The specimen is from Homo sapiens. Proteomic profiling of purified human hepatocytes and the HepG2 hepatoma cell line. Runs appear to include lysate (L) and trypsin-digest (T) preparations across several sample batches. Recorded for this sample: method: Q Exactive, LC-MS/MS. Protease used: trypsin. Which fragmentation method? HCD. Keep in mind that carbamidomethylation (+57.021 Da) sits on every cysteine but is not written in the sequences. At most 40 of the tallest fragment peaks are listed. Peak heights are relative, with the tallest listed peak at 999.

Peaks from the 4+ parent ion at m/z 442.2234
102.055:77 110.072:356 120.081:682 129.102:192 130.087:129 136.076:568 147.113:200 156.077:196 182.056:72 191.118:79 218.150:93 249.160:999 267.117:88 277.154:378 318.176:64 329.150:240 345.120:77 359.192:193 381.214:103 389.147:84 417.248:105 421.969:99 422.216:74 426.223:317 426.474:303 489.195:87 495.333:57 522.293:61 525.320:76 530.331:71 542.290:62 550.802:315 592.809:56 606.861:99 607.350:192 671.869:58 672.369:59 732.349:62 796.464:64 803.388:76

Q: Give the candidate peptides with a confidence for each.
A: M[Oxidation]FEELGQRLQHYAK 99%

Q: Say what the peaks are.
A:
- 120.081: F immonium
- 136.076: Y immonium
- 110.072: H immonium
- 426.223: prec-CH4SO++++
- 550.802: y9++
- 426.474: prec-CH4SO++++ 13C
- 147.113: y1
- 129.102: y1-H2O
- 607.350: y10++
- 130.087: y1-NH3
- 381.214: y3
- 218.150: y2
- 267.117: a2
- 102.055: E immonium
- 542.290: y9-NH3++
- 522.293: y8++
- 672.369: y11++ 13C
- 671.869: y11++